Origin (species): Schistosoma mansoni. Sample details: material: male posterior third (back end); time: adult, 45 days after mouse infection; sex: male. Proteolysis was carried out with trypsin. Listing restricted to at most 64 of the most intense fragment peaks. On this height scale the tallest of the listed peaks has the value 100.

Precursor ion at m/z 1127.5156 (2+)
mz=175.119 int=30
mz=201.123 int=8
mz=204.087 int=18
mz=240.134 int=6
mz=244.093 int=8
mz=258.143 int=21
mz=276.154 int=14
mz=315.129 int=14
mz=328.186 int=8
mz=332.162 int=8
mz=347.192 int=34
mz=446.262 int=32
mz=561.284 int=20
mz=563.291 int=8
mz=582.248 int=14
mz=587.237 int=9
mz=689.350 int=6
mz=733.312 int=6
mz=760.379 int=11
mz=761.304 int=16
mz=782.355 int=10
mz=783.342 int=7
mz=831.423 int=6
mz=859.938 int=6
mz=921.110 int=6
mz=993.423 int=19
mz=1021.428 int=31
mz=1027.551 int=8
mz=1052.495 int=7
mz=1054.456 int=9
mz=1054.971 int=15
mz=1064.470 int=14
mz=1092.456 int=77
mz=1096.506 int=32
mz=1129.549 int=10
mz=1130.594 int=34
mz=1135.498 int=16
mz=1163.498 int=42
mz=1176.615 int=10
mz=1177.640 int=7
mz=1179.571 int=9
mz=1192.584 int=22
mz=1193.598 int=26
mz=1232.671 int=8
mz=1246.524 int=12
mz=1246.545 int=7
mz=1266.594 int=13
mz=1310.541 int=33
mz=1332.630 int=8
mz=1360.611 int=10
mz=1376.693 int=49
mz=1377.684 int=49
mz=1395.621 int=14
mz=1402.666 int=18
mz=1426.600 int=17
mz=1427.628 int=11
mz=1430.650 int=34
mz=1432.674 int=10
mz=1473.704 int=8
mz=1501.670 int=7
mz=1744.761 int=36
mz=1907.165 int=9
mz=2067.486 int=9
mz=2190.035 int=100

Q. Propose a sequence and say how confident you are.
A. ADRDESSPYAAM[Oxidation]LAAQDVAEK (confidence 99%)

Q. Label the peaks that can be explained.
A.
| m/z | ion |
|---|---|
| 258.14 | y2-H2O |
| 276.15 | y2 |
| 315.13 | int. AQD |
| 332.16 | int. PYA |
| 347.19 | y3 |
| 446.26 | y4 |
| 561.28 | y5 |
| 582.25 | b11++ |
| 587.24 | b5 |
| 689.35 | y6 |
| 733.31 | a7 |
| 760.38 | y7 |
| 761.30 | b7 |
| 783.34 | b15++ |
| 831.42 | y8 |
| 993.42 | a9 |
| 1021.43 | b9 |
| 1054.46 | b20++ |
| 1092.46 | b10 |
| 1135.50 | a11 |
| 1163.50 | b11 |
| 1246.52 | b12-CH4SO |
| 1310.54 | b12 |
| 1430.65 | b14-CH4SO |
| 1744.76 | b17-CH4SO |

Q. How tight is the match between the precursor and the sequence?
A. Error in ppm: -2.3 (calculated m/z 1127.5182).

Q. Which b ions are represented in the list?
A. b5, b7, b9, b10, b11, b12, b15 and b20.

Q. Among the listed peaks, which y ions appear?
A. y2, y3, y4, y5, y6, y7 and y8.